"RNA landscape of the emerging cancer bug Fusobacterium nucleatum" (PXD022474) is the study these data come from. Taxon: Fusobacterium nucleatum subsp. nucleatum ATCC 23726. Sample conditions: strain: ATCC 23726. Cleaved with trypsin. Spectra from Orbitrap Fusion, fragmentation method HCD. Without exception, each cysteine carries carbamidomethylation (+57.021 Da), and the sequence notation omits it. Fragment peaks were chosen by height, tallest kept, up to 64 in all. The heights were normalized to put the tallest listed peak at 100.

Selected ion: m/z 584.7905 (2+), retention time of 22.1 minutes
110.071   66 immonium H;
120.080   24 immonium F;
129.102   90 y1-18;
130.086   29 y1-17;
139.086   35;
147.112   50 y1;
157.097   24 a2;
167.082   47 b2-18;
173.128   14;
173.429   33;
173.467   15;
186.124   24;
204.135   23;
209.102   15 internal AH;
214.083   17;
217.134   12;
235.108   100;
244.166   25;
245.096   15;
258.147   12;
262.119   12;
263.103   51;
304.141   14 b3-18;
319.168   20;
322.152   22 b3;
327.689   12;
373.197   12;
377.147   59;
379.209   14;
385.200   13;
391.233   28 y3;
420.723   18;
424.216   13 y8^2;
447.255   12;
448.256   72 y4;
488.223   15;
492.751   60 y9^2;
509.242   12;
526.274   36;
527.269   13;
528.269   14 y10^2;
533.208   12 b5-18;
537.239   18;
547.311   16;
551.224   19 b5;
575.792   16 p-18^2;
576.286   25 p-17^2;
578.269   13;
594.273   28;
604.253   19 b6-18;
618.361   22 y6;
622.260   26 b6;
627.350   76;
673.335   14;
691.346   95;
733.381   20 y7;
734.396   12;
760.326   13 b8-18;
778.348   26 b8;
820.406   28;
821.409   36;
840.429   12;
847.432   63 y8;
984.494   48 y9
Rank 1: [Acetyl]-AAHNDAVGPFK
Confidence: highly likely
PTMs: acetylation on the N-terminus
Monoisotopic mass: 1167.5673 Da
Precursor error: -0.7 ppm
Intensity explained: 47%
Cleavages seen: 9 of 10
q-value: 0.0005
Species: Fusobacterium nucleatum
Residues the ladder does not order: P9-F10